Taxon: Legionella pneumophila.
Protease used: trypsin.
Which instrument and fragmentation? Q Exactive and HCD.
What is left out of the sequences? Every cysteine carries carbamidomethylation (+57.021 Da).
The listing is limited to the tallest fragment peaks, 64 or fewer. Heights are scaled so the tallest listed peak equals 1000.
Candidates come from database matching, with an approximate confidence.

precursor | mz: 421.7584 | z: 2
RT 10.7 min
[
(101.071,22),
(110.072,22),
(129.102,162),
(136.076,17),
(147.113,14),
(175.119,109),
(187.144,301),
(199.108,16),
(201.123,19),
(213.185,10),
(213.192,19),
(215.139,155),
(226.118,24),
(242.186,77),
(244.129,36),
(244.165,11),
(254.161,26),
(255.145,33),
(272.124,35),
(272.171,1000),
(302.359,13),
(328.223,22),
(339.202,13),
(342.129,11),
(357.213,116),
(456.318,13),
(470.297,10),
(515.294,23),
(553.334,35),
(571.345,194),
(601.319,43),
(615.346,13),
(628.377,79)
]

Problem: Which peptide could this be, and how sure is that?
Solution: TIIKDPR
Certainty: 98%
Alternative assignments: none

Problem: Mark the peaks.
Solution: 175.119 = y1, 187.144 = a2, 215.139 = b2, 242.186 = int(IK), 244.129 = int(KD), 254.161 = y2-H2O, 255.145 = y2-NH3, 272.171 = y2, 328.223 = b3, 357.213 = int(IKD), 456.318 = b4, 470.297 = int(IIKD), 515.294 = y4, 553.334 = b5-H2O, 571.345 = b5, 628.377 = y5